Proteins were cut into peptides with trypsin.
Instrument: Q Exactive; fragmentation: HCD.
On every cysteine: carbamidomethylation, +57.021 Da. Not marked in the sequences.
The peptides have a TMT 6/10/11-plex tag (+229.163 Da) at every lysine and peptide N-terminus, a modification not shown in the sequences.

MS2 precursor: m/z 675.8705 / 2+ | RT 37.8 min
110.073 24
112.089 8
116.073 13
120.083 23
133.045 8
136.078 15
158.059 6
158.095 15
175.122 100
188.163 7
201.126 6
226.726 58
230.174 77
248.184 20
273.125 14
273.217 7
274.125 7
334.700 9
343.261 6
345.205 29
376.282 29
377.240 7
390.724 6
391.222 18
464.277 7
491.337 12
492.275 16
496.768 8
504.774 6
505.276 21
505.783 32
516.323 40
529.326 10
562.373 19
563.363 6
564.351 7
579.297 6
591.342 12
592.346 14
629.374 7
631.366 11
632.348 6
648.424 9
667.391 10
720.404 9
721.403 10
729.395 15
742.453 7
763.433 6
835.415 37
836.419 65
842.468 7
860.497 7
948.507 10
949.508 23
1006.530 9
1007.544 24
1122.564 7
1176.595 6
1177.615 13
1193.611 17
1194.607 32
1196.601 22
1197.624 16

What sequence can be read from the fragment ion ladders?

The 2+ precursor ion, m/z 675.8705, has neutral mass 1349.726 Da.

From the C-terminus, the y series, with water plus one proton (19.018) as its origin:
y1 175.122: +156.104 = R
y(n) 516.323: +341.201 = a gap (residues unknown)
y(n) 631.366: +115.043 = D
y(n) 1006.530: +375.164 = a gap (residues unknown)
Final y -> MH+: 344.20 = D with the terminal +229.16

b series read N-terminus first; origin at a proton (1.007):
b1 345.205: +344.198 = D with the terminal +229.16
b2 492.275: +147.070 = F
b3 591.342: +99.067 = V
b4 720.404: +129.062 = E
b5 835.415: +115.011 = D
b6 948.507: +113.092 = L/I
Remaining mass between the last b ion and MH+ - H2O: 384.22 = a gap (residues unknown)

From b 948.507, y 175.122 and the neutral mass: 228.11 = a mass that would fit D + L/I, or E + V, or M + P

What the steps support is DFVEDL[228.11]R; they leave the rest open. Read L as L or I.

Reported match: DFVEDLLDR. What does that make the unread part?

- LD: calculated 228.111, observed 228.11
Peptide mass: 1349.703 Da (calculated).

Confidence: very strong
Peak identities: 175.122 y(1), 516.323 y(4), 631.366 y(5), 1006.530 y(8), 345.205 b(1), 492.275 b(2), 591.342 b(3), 720.404 b(4), 835.415 b(5), 948.507 b(6), 1176.595 b(8), 158.095 y(1)-17, 273.125 y(2)-17, 464.277 a(2), 112.089 Imm-R-17, 120.083 Imm-F, 230.174 cleaved tag